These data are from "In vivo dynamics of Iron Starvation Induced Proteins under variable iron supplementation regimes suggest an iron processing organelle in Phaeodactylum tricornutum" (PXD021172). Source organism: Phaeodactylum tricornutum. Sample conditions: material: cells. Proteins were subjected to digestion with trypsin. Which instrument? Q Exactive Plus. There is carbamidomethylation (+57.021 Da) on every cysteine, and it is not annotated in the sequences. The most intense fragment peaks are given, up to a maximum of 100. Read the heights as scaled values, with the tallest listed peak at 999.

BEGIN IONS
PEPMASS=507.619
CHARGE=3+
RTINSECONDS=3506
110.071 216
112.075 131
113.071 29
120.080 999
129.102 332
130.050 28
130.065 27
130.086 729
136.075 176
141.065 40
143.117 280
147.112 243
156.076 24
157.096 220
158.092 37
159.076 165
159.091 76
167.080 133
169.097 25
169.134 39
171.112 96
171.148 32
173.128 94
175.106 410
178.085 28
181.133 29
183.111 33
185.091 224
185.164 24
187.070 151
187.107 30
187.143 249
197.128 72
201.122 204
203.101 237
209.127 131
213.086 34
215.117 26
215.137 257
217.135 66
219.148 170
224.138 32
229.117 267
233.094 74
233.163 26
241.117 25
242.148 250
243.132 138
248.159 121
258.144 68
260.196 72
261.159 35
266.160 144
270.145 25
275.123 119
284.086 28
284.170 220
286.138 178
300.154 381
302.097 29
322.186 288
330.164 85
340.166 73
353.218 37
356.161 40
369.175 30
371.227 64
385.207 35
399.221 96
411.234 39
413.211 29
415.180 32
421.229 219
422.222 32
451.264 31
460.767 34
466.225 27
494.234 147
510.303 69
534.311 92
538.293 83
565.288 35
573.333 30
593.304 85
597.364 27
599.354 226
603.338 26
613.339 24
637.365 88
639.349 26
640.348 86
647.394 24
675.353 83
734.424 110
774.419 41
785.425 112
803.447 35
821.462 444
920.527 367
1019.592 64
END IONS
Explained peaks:
  110.071 Imm-H
  129.102 y1-H2O+
  130.086 y1-NH3+
  147.112 y1+
  175.106 a2+
  185.091 b2-H2O+
  203.101 b2+
  266.160 y2-H2O+
  284.170 y2+
  286.138 int(DAV)
  300.154 int(LDA)
  330.164 int(TLD)
  385.207 int(DAVV)
  399.221 int(LDAV)
  411.234 y7++
  421.229 y3+
  451.264 int(SLLH)
  460.767 y8++
  510.303 y9++
  534.311 y4+
  603.338 y11++
  647.394 y5+
  734.424 y6+
  803.447 y7-H2O+
  821.462 y7+
  920.527 y8+
  1019.592 y9+
Leading candidate: TTLDAVVSSLLHHK (very strong)
Modifications: none
Formula: C67H113N19O21
Monoisotopic mass: 1519.8358 Da
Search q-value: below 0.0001
Taxon: Phaeodactylum tricornutum
Neutral mass: 1519.835 Da
Stretches of unproven order: D4-A5